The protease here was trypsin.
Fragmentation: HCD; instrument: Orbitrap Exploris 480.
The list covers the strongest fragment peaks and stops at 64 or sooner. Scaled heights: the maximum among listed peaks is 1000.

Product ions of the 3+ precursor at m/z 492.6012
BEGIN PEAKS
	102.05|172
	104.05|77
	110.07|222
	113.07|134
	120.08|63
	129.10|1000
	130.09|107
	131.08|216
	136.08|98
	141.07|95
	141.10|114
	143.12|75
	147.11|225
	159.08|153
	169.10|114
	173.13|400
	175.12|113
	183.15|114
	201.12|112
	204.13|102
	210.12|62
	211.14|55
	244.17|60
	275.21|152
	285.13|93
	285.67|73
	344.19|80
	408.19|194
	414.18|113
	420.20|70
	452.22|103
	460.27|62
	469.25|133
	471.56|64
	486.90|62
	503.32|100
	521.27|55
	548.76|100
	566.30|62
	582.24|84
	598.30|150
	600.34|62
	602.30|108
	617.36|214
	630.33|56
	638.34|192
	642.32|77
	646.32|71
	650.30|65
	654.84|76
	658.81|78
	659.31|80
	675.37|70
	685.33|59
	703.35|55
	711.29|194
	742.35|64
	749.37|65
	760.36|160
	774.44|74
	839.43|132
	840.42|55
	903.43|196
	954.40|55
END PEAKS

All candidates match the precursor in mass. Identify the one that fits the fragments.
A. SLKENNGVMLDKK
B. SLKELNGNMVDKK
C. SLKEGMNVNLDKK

Choice C (SLKEGMNVNLDKK).

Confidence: 99%
Fragment annotation:
- 147.11: y1
- 275.21: y2
- 503.32: y4
- 617.36: y5
- 638.34: y11^2
- 201.12: b2
- 646.32: b6
- 760.36: b7
- 129.10: y1-18
- 130.09: y1-17
- 600.34: y5-17
- 742.35: b7-18
- 173.13: a2
- 102.05: E immonium
- 104.05: M immonium